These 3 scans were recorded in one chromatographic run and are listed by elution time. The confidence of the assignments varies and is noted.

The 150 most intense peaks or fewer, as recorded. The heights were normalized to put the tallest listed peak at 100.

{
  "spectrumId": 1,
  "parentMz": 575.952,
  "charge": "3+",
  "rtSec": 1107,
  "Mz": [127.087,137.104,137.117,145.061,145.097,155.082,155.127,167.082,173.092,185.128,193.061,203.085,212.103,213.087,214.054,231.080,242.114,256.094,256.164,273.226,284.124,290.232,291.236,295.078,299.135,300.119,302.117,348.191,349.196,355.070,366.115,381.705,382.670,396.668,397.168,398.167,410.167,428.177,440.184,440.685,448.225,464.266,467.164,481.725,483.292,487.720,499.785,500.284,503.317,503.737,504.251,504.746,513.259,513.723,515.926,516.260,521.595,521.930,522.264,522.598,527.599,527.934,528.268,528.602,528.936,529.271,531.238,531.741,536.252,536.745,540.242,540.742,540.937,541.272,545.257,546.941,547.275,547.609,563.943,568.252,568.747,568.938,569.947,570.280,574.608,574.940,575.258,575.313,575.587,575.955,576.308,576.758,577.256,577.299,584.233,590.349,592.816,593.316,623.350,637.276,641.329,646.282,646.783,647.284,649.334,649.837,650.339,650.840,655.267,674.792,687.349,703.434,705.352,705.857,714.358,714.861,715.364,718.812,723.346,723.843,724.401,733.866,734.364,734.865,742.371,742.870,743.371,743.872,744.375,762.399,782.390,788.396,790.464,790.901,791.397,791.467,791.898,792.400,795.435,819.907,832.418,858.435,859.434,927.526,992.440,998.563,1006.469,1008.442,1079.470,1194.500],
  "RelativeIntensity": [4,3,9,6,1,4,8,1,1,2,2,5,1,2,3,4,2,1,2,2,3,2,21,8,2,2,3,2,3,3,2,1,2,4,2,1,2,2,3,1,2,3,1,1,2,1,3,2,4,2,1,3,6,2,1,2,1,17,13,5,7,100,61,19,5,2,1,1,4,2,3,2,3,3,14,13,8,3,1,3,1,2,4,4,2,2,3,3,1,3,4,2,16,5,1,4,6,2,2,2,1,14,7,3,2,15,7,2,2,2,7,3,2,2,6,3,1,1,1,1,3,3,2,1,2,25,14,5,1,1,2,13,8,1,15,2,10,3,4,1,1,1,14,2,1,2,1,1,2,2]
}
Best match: SGPGENGEAHSLSPDK(+8)K(+8) 0.99
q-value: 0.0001 | Species: Drosophila melanogaster | Observed mass: 1724.834 Da
What each peak is: 137.12: y1-H2O; 145.06: b2; 155.13: y1; 212.10: internal GPG; 242.11: b3; 273.23: y2-H2O; 284.12: internal PGE; 291.24: y2; 299.14: b4; 300.12: internal SPD; 349.20: internal PDK(+8); 398.17: internal PGEN; 410.17: b5-H2O; 428.18: b5; 464.27: y8++; 499.79: y9++; 500.28: y9++ 13C; 503.32: y4; 527.93: y15+++; 528.27: y15+++ 13C; 528.60: y15+++ 13C2; 528.94: y15+++ 13C3; 546.94: y16+++; 547.28: y16+++ 13C; 547.61: y16+++ 13C2; 568.75: b12++; 569.95: precursor-H2O+++; 570.28: precursor-H2O+++ 13C; 575.96: precursor+++; 584.23: internal PGENGE; 590.35: y5; 592.82: y11++; 593.32: y11++ 13C; 641.33: y12-NH3++; 649.84: y12++; 650.34: y12++ 13C; 650.84: y12++ 13C2; 703.43: y6; 705.35: y13-H2O++; 705.86: y13-H2O++ 13C; 714.36: y13++; 714.86: y13++ 13C; 715.36: y13++ 13C2; 733.87: y14-H2O++; 734.36: y14-H2O++ 13C; 734.87: y14-H2O++ 13C2; 742.87: y14++; 743.37: y14++ 13C; 743.87: y14++ 13C2; 744.38: y14++ 13C3; 782.39: y15-H2O++; 790.46: y7; 791.40: y15++; 791.47: y7 13C; 791.90: y15++ 13C; 792.40: y15++ 13C2; 819.91: y16++; 927.53: y8; 998.56: y9

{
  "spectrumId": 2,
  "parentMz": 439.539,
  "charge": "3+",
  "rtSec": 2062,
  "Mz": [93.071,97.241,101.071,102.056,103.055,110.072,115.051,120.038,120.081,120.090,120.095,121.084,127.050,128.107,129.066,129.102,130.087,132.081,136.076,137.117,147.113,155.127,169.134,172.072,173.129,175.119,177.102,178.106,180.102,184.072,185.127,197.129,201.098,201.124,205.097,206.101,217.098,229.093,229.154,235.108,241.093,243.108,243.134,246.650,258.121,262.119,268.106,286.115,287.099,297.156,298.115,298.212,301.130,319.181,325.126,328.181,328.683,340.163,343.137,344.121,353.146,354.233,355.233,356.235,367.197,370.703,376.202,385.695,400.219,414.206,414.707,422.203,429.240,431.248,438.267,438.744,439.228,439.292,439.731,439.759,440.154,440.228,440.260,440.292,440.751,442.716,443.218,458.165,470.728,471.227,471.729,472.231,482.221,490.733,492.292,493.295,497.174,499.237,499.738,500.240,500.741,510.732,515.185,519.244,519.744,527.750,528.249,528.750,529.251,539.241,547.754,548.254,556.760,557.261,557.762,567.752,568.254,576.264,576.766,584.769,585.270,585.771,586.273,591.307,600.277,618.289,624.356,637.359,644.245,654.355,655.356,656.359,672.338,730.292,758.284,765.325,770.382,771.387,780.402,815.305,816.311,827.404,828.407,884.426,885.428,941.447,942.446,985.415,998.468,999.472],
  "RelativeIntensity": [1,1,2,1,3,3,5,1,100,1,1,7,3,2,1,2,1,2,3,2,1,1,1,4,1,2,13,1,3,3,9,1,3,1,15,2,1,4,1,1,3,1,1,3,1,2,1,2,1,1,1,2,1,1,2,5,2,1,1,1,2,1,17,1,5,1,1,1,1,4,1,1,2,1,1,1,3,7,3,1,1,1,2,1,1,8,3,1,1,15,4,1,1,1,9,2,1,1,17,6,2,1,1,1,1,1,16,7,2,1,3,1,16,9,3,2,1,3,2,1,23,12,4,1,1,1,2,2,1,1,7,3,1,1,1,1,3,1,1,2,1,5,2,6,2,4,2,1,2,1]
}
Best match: FGGGGGGGDYHGIR(+10) 0.99
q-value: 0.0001 | Species: Drosophila melanogaster | Observed mass: 1315.595 Da
What each peak is: 110.07: immonium H; 115.05: internal GG; 120.08: immonium F; 121.08: immonium F 13C; 136.08: immonium Y; 172.07: internal GGG; 177.10: a2; 178.11: a2 13C; 185.13: y1; 205.10: b2; 206.10: b2 13C; 229.09: internal GGGG; 246.65: y4++; 262.12: b3; 287.10: internal GGGD; 298.21: y2; 301.13: b4-H2O; 328.18: y5++; 328.68: y5++ 13C; 355.23: y3; 356.24: y3 13C; 385.70: y6++; 414.21: y7++; 414.71: y7++ 13C; 442.72: y8++; 443.22: y8++ 13C; 471.23: y9++; 471.73: y9++ 13C; 472.23: y9++ 13C2; 490.73: y10-H2O++; 492.29: y4; 493.30: y4 13C; 499.74: y10++; 500.24: y10++ 13C; 500.74: y10++ 13C2; 519.24: y11-H2O++; 519.74: y11-H2O++ 13C; 528.25: y11++; 528.75: y11++ 13C; 529.25: y11++ 13C2; 547.75: y12-H2O++; 548.25: y12-H2O++ 13C; 556.76: y12++; 557.26: y12++ 13C; 557.76: y12++ 13C2; 576.26: y13-H2O++; 576.77: y13-H2O++ 13C; 585.27: y13++; 585.77: y13++ 13C; 586.27: y13++ 13C2; 644.25: b9-H2O; 655.36: y5; 656.36: y5 13C; 770.38: y6; 771.39: y6 13C; 827.40: y7; 828.41: y7 13C; 884.43: y8; 885.43: y8 13C; 941.45: y9; 942.45: y9 13C; 998.47: y10; 999.47: y10 13C

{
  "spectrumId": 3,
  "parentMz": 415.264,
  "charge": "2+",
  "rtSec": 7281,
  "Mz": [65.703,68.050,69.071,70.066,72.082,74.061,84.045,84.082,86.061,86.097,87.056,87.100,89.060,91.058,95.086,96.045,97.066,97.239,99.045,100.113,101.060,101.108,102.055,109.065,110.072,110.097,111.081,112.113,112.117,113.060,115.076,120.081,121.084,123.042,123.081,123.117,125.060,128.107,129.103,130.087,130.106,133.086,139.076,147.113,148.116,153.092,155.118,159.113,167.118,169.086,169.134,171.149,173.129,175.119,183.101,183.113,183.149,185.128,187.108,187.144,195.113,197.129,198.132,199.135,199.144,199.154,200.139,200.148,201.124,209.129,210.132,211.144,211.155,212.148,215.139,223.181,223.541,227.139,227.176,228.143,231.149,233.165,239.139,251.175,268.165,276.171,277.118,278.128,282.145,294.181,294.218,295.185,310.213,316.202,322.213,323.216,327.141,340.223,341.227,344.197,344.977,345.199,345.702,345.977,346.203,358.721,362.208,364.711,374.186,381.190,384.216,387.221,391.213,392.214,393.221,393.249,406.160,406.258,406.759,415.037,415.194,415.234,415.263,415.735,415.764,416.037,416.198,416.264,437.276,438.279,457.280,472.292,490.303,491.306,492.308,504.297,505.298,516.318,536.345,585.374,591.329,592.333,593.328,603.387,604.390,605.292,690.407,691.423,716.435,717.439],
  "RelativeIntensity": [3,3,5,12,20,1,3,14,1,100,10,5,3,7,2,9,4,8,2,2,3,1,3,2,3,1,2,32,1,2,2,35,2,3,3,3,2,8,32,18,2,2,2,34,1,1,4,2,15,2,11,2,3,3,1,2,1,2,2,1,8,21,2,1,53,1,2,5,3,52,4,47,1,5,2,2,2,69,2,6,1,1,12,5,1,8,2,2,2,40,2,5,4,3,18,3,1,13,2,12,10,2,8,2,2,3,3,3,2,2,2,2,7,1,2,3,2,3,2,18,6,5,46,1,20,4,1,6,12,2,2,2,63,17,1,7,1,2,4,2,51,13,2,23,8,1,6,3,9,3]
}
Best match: unknown
Observed mass: 828.513 Da

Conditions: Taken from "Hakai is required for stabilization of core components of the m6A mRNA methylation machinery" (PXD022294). The sample was sourced from Drosophila melanogaster. Sample details: strain: S2R+; material: cells; silac mix: Hakai knockdown (heavy) vs lacZ control knockdown (light), forward. Protease used: trypsin. The measurements used Q Exactive Plus as the mass spectrometer and HCD for fragmentation.